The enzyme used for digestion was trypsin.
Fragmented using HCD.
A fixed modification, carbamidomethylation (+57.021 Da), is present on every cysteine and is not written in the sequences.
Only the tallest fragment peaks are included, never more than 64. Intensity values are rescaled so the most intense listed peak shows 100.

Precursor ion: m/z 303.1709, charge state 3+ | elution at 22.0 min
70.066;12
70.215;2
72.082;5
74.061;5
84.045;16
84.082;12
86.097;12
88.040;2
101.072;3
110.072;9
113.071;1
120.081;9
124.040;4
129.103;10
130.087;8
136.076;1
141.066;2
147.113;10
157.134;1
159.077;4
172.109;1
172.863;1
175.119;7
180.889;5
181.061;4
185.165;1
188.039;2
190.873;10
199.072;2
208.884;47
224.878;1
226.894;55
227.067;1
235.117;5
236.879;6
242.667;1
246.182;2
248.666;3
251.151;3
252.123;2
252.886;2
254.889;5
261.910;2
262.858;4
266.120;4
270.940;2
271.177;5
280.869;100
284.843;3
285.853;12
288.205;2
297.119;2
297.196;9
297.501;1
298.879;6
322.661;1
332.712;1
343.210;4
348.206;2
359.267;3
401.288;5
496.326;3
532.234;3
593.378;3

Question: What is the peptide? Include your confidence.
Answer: QDAPHLVK - confident, 99%

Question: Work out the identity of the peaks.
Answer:
70.07 immonium P
72.08 immonium V
74.06 y1++
84.05 immonium Q-NH3
84.08 immonium K-NH3
86.10 immonium L/I
88.04 immonium D
101.07 a1+
110.07 immonium H
129.10 y1-H2O+
130.09 y1-NH3+
147.11 y1+
227.07 b2-NH3+
246.18 y2+
248.67 y4++
266.12 b5-H2O++
297.12 b3-H2O+
297.20 y5++
322.66 b6-H2O++
332.71 y6++
348.21 PHL internal
359.27 y3+
496.33 y4+
593.38 y5+

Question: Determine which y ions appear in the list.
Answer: y1, y2, y3, y4, y5 and y6.